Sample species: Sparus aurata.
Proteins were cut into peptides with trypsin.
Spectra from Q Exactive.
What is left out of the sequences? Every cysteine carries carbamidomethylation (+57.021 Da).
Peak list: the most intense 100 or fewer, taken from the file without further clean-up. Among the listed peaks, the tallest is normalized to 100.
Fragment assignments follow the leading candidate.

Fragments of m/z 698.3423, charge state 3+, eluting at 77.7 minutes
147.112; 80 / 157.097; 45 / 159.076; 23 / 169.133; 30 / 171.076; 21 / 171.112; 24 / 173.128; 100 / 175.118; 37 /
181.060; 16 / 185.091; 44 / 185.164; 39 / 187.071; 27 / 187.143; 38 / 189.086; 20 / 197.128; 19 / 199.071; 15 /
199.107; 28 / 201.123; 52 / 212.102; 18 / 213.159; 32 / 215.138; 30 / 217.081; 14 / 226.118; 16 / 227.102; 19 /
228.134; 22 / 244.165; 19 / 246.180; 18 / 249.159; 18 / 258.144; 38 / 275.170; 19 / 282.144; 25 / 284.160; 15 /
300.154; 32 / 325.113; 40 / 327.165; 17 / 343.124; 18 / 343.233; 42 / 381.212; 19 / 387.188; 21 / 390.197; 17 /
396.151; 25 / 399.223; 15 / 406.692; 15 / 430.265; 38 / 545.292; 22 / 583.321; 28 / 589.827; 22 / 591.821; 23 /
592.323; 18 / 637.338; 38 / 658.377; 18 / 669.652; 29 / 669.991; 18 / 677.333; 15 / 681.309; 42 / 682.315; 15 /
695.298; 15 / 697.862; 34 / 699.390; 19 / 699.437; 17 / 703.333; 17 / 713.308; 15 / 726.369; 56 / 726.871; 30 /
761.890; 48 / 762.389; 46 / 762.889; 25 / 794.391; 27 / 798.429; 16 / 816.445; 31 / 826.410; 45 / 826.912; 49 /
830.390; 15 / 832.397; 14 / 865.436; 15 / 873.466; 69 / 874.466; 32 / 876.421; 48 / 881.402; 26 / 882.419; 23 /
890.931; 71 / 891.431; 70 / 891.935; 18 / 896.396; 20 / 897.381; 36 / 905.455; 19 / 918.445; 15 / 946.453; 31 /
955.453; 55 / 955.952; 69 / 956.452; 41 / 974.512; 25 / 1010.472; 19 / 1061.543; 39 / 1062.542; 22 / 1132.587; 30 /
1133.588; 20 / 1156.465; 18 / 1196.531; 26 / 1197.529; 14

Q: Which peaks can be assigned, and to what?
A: 147.112 -> y1 +K, 246.180 -> y2 +V, 343.233 -> y3 +P, 430.265 -> y4 +S, 545.292 -> y5 +D, 658.377 -> y6 +L, 816.445 -> y8 +GT, 873.466 -> y9 +G, 974.512 -> y10 +T, 1061.543 -> y11 +S, 1132.587 -> y12 +A, 217.081 -> b2 +ES, 830.390 -> b9, 798.429 -> y8-H2O, 199.071 -> b2-H2O, 343.124 -> b4-H2O, 713.308 -> b8-H2O, 189.086 -> a2, 282.144 -> internal-PTT-H2O, 284.160 -> internal-SPV, 300.154 -> internal-PTT, 387.188 -> internal-GTLD, 399.223 -> internal-PTTV, 874.466 -> y9 isotope, 1062.542 -> y11 isotope, 1133.588 -> y12 isotope

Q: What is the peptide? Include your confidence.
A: ESGSAPTTVMASTGGTLDSPVK
Match confidence: 0.99